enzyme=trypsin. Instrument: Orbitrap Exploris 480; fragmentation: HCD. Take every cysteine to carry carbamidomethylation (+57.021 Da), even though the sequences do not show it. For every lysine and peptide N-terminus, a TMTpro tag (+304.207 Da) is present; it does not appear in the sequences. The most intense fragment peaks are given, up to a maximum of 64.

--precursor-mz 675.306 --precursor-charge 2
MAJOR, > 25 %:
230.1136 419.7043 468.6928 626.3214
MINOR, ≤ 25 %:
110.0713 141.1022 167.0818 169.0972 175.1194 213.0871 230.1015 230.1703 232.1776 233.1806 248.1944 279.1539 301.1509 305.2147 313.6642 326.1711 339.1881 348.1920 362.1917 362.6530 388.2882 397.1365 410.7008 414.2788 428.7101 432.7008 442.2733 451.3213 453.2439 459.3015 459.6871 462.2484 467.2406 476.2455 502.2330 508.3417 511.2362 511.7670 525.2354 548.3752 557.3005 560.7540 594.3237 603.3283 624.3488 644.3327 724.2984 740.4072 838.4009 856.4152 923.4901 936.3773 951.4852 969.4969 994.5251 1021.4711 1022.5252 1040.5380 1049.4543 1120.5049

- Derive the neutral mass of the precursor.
  1348.597 Da, found by subtracting 1.00728 from the m/z and multiplying the difference by 2.

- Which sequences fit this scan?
  HDS[+79.9663]PDLAPN, confident

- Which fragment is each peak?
  * 230.1136 = y_2
* 468.6928 = b_5 2+
* 419.7043 = b_5-H3PO4 2+
* 838.4009 = b_5-H3PO4
* 213.0871 = y_2-NH3
* 557.3005 = b_2
* 442.2733 = b_1
* 1022.5252 = b_7-H3PO4
* 951.4852 = b_6-H3PO4
* 476.2455 = b_6-H3PO4 2+
* 936.3773 = b_5
* 301.1509 = y_3
* 305.2147 = intact tag
* 511.7670 = b_7-H3PO4 2+
* 414.2788 = a_1
* 1049.4543 = b_6
* 169.0972 = AP internal
* 141.1022 = AP-CO internal
* 110.0713 = imm. H
* 459.6871 = b_5-H2O 2+
* 525.2354 = b_6 2+
* 1021.4711 = a_6
* 1120.5049 = b_7
* 362.1917 = b_4-H3PO4 2+
* 724.2984 = b_3
* 326.1711 = PDL internal
* 560.7540 = b_7 2+

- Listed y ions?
  y2 and y3.

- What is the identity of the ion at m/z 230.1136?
  mz=230.1136; ion=y_2; description=the last 2 residues (PN), charge 1+

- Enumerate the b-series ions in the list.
  b1, b2, b3, b5, b6 and b7.